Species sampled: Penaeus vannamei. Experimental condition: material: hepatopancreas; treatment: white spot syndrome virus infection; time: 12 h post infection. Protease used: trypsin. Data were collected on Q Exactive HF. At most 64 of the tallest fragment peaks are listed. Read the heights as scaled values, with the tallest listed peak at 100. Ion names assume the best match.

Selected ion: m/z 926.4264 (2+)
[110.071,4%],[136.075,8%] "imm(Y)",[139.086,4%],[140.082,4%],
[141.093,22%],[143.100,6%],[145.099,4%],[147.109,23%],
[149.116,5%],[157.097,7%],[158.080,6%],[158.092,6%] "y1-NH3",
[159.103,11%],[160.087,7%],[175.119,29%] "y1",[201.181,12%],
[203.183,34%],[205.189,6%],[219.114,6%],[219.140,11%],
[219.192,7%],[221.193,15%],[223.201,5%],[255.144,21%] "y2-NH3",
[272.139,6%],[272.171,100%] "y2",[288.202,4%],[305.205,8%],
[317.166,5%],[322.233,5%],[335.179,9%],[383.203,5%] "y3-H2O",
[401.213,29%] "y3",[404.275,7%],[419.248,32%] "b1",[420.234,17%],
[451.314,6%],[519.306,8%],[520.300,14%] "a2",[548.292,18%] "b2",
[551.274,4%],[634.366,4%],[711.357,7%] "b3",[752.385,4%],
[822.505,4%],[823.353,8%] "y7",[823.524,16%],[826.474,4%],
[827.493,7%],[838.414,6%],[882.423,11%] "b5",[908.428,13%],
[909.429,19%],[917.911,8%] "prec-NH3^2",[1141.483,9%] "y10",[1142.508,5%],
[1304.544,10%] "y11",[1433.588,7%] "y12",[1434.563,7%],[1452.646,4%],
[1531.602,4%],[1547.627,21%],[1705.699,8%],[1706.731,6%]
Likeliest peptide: (itraq8)-NEYGNFGYSDEPR - confident, 99%
Modified residues: an iTRAQ 8-plex tag on the N-terminus
Elemental formula: C74[13C]7H114N21[15N]O28
Monoisotopic mass: 1850.8378 Da
Matched intensity: 44%
Backbone bonds with an ion: 8 of 12
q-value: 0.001
From protein: Beta-galactosidase (C7M84_012111, A0A3R7PF85)
Residues: 189-201
Taxon: Penaeus vannamei
Measured neutral mass: 1850.838 Da
Cleavage: one end was not made by the enzyme